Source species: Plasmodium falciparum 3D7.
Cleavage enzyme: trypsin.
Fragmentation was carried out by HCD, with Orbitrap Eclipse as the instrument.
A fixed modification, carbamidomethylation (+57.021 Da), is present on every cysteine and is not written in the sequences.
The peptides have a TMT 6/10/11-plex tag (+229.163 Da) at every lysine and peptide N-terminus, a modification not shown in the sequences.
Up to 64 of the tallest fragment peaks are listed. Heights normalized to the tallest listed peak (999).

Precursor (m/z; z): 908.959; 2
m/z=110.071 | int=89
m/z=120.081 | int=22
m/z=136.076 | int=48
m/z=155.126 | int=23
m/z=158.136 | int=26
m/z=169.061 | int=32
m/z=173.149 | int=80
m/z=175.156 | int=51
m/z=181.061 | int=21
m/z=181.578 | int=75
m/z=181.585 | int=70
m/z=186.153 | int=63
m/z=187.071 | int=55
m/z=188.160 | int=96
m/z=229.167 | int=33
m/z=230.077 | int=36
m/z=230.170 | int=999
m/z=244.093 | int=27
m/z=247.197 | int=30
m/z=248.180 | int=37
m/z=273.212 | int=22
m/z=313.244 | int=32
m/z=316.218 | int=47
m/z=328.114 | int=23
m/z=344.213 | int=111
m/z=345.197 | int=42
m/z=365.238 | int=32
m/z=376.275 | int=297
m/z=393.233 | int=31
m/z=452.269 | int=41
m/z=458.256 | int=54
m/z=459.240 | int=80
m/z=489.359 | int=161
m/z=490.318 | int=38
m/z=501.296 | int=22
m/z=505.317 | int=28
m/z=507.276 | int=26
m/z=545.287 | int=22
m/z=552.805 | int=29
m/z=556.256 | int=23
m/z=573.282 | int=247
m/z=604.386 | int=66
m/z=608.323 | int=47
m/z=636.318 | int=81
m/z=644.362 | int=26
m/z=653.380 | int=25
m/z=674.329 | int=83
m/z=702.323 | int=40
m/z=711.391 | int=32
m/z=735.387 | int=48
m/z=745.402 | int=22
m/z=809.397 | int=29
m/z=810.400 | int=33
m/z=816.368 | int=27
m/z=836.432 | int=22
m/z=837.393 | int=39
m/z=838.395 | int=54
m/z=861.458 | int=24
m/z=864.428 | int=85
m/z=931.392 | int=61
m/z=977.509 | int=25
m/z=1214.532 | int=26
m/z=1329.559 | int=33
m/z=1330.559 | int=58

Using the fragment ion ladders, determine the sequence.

Precursor record: m/z 908.959 | charge 2+ | neutral mass 1815.903 Da.

y ladder, starting at 19.018 for water plus a proton, read from the C-terminus:
y1 376.275: +357.257 = K(+229.16)
y2 489.359: +113.084 = L/I
y3 604.386: +115.027 = D
Step from the last y ion to MH+: 1212.52 = a stretch that the mass alone does not identify

b series | from N-terminus | start H+ (1.007):
b1 344.213: +343.206 = N with the terminal +229.16
b2 458.256: +114.043 = N
b3 573.282: +115.026 = D
b4 674.329: +101.047 = T
b5 837.393: +163.064 = Y

From b 837.393, y 604.386 and the neutral mass: 376.14 = a stretch that the mass alone does not identify

What the steps support is NNDTY<gap 376.14>DLK; they leave the rest open. Any L could be I.

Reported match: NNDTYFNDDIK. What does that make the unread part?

376.14 = FND (calculated 376.138)
Peptide mass: 1815.904 Da (calculated).

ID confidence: almost certain
Peak identities: 120.081 = Imm-F; 136.076 = Imm-Y; 230.170 = tag ion; 316.218 = a1; 344.213 = b1; 376.275 = y1; 458.256 = b2; 489.359 = y2; 545.287 = a3; 556.256 = b3-NH3; 573.282 = b3; 604.386 = y3; 674.329 = b4; 809.397 = a5; 837.393 = b5